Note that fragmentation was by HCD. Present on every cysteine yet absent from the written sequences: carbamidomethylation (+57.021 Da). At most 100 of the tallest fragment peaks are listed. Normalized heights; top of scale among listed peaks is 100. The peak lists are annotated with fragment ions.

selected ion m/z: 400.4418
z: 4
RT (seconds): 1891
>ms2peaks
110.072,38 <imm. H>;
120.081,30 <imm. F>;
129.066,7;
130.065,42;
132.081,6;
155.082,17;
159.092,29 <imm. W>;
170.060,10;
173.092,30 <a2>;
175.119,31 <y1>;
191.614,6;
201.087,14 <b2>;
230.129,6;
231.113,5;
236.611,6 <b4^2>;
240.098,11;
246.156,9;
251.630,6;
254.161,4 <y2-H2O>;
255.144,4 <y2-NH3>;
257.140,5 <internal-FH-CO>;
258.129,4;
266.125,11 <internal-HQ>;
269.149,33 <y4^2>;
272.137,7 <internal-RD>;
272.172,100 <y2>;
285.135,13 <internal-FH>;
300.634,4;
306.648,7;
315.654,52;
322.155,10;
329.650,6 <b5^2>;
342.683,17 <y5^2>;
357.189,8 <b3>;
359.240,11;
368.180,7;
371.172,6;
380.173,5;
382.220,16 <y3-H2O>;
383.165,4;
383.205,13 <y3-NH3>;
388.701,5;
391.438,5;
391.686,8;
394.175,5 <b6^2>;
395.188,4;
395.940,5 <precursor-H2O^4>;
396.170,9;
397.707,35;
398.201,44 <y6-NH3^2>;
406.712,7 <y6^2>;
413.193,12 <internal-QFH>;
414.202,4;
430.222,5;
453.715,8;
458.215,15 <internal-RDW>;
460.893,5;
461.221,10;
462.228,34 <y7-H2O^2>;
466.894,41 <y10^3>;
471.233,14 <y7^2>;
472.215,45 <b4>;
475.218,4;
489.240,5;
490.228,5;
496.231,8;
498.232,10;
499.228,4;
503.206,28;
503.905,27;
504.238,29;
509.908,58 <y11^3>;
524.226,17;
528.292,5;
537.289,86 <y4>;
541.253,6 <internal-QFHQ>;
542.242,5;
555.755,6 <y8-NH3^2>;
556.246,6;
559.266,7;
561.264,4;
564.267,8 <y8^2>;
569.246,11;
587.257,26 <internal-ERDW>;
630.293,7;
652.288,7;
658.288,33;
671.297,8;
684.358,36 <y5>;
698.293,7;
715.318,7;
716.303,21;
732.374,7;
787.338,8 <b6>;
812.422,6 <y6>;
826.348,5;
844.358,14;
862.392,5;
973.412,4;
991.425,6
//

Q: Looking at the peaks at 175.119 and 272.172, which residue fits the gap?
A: Observed 97.053, residue mass 97.053, matched to proline (P).

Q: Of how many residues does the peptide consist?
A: The peptide is 12 residues long.

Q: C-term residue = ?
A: It is arginine (R).

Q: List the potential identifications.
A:
* AERDWEQFHQPR 99%

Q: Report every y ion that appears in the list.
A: y1, y2, y4, y5, y6, y7, y8, y10 and y11.

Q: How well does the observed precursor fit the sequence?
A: Using the theoretical m/z of 400.4419, one obtains an error of -0.3 ppm.

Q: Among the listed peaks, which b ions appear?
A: b2, b3, b4, b5 and b6.